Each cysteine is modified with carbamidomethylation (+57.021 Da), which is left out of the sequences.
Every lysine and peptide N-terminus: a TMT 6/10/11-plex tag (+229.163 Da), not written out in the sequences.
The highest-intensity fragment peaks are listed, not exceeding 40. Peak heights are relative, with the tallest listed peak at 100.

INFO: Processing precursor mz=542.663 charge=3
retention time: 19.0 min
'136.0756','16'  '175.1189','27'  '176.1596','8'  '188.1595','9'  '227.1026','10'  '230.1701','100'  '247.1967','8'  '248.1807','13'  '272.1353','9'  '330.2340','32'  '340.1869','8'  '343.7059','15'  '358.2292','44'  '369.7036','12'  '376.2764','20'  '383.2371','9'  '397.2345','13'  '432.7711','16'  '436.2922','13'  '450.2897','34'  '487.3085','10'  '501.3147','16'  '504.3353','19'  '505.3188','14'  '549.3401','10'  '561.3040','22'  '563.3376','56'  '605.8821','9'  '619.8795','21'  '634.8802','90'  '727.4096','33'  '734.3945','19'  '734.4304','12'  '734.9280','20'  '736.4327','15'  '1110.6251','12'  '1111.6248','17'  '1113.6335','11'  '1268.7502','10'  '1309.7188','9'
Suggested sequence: QPSKPEIVNR
Match confidence: very high
Calculated mass: 1624.9666 Da; Matched intensity: 58%; Protein: CD166 antigen (Alcam, O35112); Residues: 133-142; Stretches of unproven order: P2-K4, P5-E6, V8-N9
Marked peaks:
'136.0756','16' [?]  '175.1189','27' [y1]  '176.1596','8' [?]  '188.1595','9' [?]  '227.1026','10' [int PE]  '230.1701','100' [tag ion]  '247.1967','8' [?]  '248.1807','13' [?]  '272.1353','9' [y2-17]  '330.2340','32' [a1]  '340.1869','8' [int PEI]  '343.7059','15' [?]  '358.2292','44' [b1]  '369.7036','12' [?]  '376.2764','20' [?]  '383.2371','9' [?]  '397.2345','13' [?]  '432.7711','16' [?]  '436.2922','13' [?]  '450.2897','34' [b4^2+]  '487.3085','10' [?]  '501.3147','16' [y4]  '504.3353','19' [?]  '505.3188','14' [?]  '549.3401','10' [?]  '561.3040','22' [?]  '563.3376','56' [b6^2+]  '605.8821','9' [?]  '619.8795','21' [b7^2+]  '634.8802','90' [y9^2+]  '727.4096','33' [y6]  '734.3945','19' [?]  '734.4304','12' [?]  '734.9280','20' [?]  '736.4327','15' [?]  '1110.6251','12' [?]  '1111.6248','17' [?]  '1113.6335','11' [?]  '1268.7502','10' [y9]  '1309.7188','9' [?]

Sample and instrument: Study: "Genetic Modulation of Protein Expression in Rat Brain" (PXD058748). The sample was taken from Rattus norvegicus. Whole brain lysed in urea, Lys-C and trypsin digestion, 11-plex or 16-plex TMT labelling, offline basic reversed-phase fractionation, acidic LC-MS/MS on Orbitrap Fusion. Recorded for this sample: material: whole brain. Peptides were generated by digestion with trypsin. Fragmentation was carried out by HCD, with Orbitrap Fusion as the instrument.